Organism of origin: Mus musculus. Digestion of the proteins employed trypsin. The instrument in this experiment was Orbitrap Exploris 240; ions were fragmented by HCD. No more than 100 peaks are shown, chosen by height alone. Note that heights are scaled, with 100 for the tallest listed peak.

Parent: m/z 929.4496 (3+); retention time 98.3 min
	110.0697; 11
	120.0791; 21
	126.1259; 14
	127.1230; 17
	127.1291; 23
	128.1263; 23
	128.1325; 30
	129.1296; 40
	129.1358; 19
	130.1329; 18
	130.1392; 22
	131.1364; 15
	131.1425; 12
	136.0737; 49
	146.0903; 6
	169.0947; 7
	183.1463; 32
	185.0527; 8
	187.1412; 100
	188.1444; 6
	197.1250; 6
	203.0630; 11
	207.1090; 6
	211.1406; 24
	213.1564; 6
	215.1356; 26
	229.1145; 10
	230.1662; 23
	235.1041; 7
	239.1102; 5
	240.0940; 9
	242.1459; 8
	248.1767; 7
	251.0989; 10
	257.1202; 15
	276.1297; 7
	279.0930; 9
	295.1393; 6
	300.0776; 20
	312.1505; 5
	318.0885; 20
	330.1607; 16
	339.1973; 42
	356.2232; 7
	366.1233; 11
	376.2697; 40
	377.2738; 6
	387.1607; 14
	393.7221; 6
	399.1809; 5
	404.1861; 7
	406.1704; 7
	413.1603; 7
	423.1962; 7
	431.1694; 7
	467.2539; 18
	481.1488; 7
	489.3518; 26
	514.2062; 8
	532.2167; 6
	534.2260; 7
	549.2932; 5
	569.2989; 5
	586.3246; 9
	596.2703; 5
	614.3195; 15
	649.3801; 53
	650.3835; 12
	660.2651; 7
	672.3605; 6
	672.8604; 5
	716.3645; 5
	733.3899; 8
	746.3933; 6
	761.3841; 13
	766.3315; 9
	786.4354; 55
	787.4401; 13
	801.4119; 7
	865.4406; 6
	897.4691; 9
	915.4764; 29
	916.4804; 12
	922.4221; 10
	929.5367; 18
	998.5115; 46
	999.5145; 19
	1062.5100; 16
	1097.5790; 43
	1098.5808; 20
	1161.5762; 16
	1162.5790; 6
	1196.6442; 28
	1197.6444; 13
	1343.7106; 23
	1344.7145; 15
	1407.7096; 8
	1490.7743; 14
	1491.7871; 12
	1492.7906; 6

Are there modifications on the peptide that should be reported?
Modified: yes (oxidation on M16, carbamidomethylation on C19 and a TMT 6/10/11-plex tag on K21).

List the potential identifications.
1. TLDSDYAPLQQFFVVM(ox)EHC(cam)LK(tmt) (confidence 99%)

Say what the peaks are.
110.0697 immonium H, 120.0791 immonium F, 126.1259 reporter, 127.1230 reporter, 127.1291 reporter, 128.1263 reporter, 128.1325 reporter, 129.1296 reporter, 129.1358 reporter, 130.1329 reporter, 130.1392 reporter, 131.1364 reporter, 131.1425 reporter, 136.0737 immonium Y, 169.0947 int(AP), 183.1463 int(PL-CO), 185.0527 int(DS-H2O), 187.1412 a2, 188.1444 a2 isotope, 197.1250 b2-H2O, 203.0630 int(DS), 207.1090 int(YA-CO), 211.1406 int(PL), 215.1356 b2, 229.1145 int(LD), 230.1662 intact tag, 235.1041 int(YA), 242.1459 int(LQ), 251.0989 int(DY-CO), 257.1202 int(QQ), 276.1297 int(QF), 279.0930 int(DY), 295.1393 int(FF), 300.0776 int(DSD-H2O), 312.1505 b3-H2O, 318.0885 int(DSD), 330.1607 b3, 339.1973 int(PLQ), 366.1233 int(SDY), 376.2697 y1, 377.2738 y1 isotope, 393.7221 y4^2, 399.1809 b4-H2O, 404.1861 int(QQF), 423.1962 int(QFF), 431.1694 int(LDSD), 467.2539 int(PLQQ), 481.1488 int(DSDY), 489.3518 y2, 514.2062 b5-H2O, 532.2167 b5, 614.3195 int(PLQQF), 649.3801 y3, 650.3835 y3 isotope, 761.3841 int(PLQQFF), 786.4354 y4, 787.4401 y4 isotope, 897.4691 y5-H2O, 915.4764 y5, 916.4804 y5 isotope, 998.5115 y6-CH4SO, 999.5145 y6-CH4SO isotope, 1062.5100 y6, 1097.5790 y7-CH4SO, 1098.5808 y7-CH4SO isotope, 1161.5762 y7, 1162.5790 y7 isotope, 1196.6442 y8-CH4SO, 1197.6444 y8-CH4SO isotope, 1343.7106 y9-CH4SO, 1344.7145 y9-CH4SO isotope, 1407.7096 y9, 1490.7743 y10-CH4SO, 1491.7871 y10-CH4SO isotope, 1492.7906 y10-CH4SO 2nd isotope

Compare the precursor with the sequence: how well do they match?
The expected m/z is 929.4625, making the error -13.9 ppm.